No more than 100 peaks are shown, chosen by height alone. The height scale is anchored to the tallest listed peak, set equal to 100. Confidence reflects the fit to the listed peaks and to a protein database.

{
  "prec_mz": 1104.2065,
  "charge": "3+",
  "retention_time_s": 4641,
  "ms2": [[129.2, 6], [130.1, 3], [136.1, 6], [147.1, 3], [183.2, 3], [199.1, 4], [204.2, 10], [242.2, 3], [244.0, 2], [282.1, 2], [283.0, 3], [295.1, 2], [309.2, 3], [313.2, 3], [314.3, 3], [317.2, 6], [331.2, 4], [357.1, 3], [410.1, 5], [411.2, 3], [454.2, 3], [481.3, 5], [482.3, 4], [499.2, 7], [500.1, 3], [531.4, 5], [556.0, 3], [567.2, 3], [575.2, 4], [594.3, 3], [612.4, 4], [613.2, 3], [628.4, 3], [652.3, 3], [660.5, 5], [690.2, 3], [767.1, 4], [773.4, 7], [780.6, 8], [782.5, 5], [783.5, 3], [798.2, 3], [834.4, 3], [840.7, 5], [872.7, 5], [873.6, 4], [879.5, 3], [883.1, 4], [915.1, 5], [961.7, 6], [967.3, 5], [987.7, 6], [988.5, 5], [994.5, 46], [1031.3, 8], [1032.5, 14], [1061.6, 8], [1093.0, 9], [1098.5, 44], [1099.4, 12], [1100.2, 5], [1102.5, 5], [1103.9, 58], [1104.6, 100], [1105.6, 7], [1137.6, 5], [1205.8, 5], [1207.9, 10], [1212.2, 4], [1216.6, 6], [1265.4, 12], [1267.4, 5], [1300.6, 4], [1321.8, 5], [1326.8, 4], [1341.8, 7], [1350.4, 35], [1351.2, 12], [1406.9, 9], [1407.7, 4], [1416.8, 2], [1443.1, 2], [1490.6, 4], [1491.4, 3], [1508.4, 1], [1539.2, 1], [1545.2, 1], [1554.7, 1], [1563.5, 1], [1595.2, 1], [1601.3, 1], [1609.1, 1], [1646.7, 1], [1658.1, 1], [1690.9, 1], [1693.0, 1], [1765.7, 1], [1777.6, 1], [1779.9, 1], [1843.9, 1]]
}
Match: ESNPALGIDCLHKGSNDMQYQHVIETLIGK, probability 99%
PTMs: none
Elemental formula: C142H228N40O47S2
Monoisotopic mass: 3309.6122 Da
Bonds covered: 20 of 29
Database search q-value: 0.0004
From protein: T-complex protein 1 subunit epsilon (Cct5, P80316)
Residues: 484-513
Protein's organism: Mus musculus
Neutral mass: 3309.598 Da
Stretches of unproven order: E1-S2, P4-A5, C10-H12, G14-D17, Q21-H22, T26-L27
Peak annotations: 994.5 y27^3, 1098.5 prec-H2O^3, 1350.4 y24^2, 1032.5 y28^3, 1265.4 y22^2, 204.2 y2, 1207.9 y21^2, 1406.9 y25^2, 780.6 y13^2, 1031.3 y18^2, 773.4 y7, 499.2 b5, 129.2 y1-H2O, 317.2 y3, 136.1 immonium Y, 872.7 y8, 1137.6 y10, 1321.8 y23^2, 967.3 y17^2, 660.5 y6, 481.3 b5-H2O, 531.4 y5, 782.5 b8, 410.1 b4-H2O, 612.4 b6, 1300.6 y11, 1490.6 y27^2, 873.6 y8 M+1, 199.1 b2-H2O, 331.2 b3, 313.2 b3-H2O, 628.4 b18^3, 879.5 b9-H2O, 147.1 y1, 652.3 b7-NH3, 594.3 b6-H2O

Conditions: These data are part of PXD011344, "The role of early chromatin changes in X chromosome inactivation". Organism(s): Mus musculus. Conditions of this sample: strain: TX1072 female embryonic stem cell line or derived clone; material: embryonic stem cell nuclear extract; extract: anti-FLAG immunoprecipitation, on-bead digest. For digestion, trypsin was used. Instrument: Orbitrap Fusion (fragmentation by HCD). MS2 resolution: low (0.5 m/z tolerance).